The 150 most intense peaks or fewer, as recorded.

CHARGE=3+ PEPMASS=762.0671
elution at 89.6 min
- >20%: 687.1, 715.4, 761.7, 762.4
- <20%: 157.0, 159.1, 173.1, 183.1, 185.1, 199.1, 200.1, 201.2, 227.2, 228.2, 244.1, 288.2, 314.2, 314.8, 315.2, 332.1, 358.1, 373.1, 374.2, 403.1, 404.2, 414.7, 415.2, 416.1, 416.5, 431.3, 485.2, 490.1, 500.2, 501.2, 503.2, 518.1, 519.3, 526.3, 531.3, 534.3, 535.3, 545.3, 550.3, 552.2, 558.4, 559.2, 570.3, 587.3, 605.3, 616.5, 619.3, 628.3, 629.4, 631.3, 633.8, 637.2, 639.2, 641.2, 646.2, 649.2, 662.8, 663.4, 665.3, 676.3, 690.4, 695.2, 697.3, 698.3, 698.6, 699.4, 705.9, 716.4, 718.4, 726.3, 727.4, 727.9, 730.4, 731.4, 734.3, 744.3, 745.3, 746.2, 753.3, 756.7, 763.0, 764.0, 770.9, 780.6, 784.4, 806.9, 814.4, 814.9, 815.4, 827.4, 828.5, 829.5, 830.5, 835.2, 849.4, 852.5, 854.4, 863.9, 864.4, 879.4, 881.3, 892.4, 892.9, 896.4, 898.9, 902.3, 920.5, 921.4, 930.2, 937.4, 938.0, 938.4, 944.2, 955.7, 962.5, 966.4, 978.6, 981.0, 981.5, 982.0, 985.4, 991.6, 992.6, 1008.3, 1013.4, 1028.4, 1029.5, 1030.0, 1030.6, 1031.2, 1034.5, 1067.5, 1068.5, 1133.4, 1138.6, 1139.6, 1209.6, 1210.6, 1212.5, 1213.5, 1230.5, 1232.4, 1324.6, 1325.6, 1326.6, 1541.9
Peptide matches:
- LLPSFVSSEN(+0.98)AFYLSPDIRK | high, 95%
Mods: deamidation on N10; Theoretical neutral mass: 2283.1787 Da; Intensity explained: 28%; Backbone bonds with an ion: 14 of 19; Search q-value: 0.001; Protein: Collagen alpha-3(VI) chain (COL6A3, P12111); Order not shown by the fragments: S8-E9, D17-K20
Fragment assignments:
mz,ion
199.1,a2
227.2,b2
416.5,y3 or b8^2
531.3,y4
558.4,b5
605.3,y10^2
628.3,y5
629.4,y5 13C
662.8,y11^2
687.1,y18^3
697.3,y6-H2O
715.4,y6
744.3,b7
745.3,b7 13C
770.9,y13^2
814.9,y14^2
828.5,y7
863.9,y15^2
937.4,y16^2
981.0,y17^2
991.6,y8
992.6,y8 13C
1030.0,y18^2
1138.6,y9
1139.6,y9 13C
1209.6,y10
1210.6,y10 13C

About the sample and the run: Organism of origin: Homo sapiens. Guanidine hydrochloride lysis, LysC/trypsin digestion, C18 desalting; label-free DDA on EASY-nLC 1200 with 50-cm C18 column coupled to Orbitrap Eclipse, HCD fragmentation with ion trap detection. Sample details: clinical group: ovarian surgery patients. Protease for the digest: trypsin. These are HCD spectra acquired on Orbitrap Eclipse. The fragment scans are low resolution (about ±0.5 m/z).